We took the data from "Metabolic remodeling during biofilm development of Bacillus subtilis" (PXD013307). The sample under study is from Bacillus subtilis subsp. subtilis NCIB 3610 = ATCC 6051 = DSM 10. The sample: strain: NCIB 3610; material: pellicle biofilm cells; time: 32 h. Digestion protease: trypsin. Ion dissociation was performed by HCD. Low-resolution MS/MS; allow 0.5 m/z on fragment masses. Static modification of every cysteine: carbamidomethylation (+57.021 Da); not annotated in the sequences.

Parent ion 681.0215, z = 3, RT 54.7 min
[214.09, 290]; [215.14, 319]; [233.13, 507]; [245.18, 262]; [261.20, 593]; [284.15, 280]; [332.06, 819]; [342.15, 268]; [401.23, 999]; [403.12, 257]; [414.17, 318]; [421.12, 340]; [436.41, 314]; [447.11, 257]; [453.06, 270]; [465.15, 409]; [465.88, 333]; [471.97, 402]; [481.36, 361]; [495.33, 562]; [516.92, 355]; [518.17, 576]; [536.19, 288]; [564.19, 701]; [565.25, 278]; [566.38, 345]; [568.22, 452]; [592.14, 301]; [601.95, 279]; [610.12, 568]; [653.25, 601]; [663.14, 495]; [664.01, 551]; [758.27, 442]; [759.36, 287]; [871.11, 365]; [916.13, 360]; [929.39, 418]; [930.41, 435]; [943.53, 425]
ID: RFPDIELAVAPDDIQWR (0.99)
PTMs: none; Chemical formula: C93H141N25O27; Theoretical neutral mass: 2040.0429 Da; Error: -0.1 ppm; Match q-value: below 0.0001; Protein's organism: Bacillus subtilis; Neutral mass: 2040.043 Da; Order taken from the database: R1-P3, D4-E6, V9-A10, P11-D12, D13-I14, Q15-R17
Fragment matches: 245.18 (y3^2+), 401.23 (b3), 436.41 (b7^2+), 471.97 (b8^2+), 663.14 (b12^2+), 758.27 (b6), 929.39 (y7)